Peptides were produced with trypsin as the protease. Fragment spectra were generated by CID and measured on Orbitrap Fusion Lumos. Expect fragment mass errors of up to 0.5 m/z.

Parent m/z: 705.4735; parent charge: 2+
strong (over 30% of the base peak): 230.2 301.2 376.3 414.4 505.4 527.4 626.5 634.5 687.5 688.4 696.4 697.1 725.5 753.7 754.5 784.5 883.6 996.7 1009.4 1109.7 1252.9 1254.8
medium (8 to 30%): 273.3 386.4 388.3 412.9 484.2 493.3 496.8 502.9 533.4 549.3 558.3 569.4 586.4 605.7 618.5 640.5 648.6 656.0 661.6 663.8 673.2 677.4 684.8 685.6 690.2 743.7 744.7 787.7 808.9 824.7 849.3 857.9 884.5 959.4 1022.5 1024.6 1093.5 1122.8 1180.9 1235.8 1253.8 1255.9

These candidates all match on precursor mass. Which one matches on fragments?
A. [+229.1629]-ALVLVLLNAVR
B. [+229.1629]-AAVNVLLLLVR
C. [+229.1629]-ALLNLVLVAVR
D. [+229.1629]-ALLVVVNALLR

The answer is D. Totals of matched b and y ions: 9 for A, 5 for B, 9 for C and 15 for D.

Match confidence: almost certain, 99%
Annotation: 586.4 is y5, 784.5 is y7, 883.6 is y8, 996.7 is y9, 1109.7 is y10, 301.2 is b1, 414.4 is b2, 527.4 is b3, 626.5 is b4, 725.5 is b5, 824.7 is b6, 1122.8 is b9, 1235.8 is b10, 569.4 is y5-NH3, 273.3 is a1, 386.4 is a2, 696.4 is prec-H2O++, 884.5 is y8 13C